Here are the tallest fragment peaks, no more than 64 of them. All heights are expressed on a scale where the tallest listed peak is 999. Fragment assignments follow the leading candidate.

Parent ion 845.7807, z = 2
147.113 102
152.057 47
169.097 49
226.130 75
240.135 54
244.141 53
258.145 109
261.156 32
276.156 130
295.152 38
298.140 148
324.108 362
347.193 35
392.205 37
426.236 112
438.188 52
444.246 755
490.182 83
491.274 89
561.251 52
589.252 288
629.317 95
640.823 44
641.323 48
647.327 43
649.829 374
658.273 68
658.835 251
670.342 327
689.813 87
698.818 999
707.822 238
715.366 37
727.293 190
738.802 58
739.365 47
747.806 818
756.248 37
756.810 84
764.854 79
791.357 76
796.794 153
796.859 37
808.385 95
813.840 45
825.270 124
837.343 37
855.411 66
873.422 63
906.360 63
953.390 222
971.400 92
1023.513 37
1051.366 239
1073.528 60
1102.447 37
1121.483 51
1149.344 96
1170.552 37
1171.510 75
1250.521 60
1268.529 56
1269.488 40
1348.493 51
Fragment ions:
m/z 147.113: y1 +K
m/z 276.156: y2 +E
m/z 347.193: y3 +A
m/z 444.246: y4 +P
m/z 670.342: y6 +PE
m/z 837.343: y7 +S(+79.97)
m/z 324.108: b2 +RS(+79.97)
m/z 258.145: y2-18
m/z 426.236: y4-18
m/z 739.365: y7-98
m/z 906.360: y8-98
m/z 1269.488: y11-98
m/z 226.130: b2-98
m/z 490.182: b4-98
m/z 589.252: b5-98
m/z 756.248: b6-98
m/z 1149.344: b9-98
m/z 796.794: precursor-98^2
m/z 298.140: EPA internal
Proposed peptide: RS(+79.97)PS(+79.97)VS(+79.97)S(+79.97)PEPAEK [almost certain]
Modifications: phosphorylation on S2, phosphorylation on S4, phosphorylation on S6 and phosphorylation on S7; Chemical formula: C57H99N17O34P4; Theoretical neutral mass: 1689.5491 Da; Precursor neutral mass: 1689.547 Da; Residues the ladder does not order: R1-S2, P3-S6, P8-E9

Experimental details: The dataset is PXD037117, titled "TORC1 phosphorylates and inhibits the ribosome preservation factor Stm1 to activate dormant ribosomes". Species in the dataset: Saccharomyces cerevisiae and Homo sapiens. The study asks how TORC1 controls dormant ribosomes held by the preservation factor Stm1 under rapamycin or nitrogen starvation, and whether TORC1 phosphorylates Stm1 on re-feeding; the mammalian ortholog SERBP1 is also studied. The sample: extract: phosphopeptides (Fe(III)-IMAC enrichment). The mass spectrometer was Orbitrap Fusion Lumos.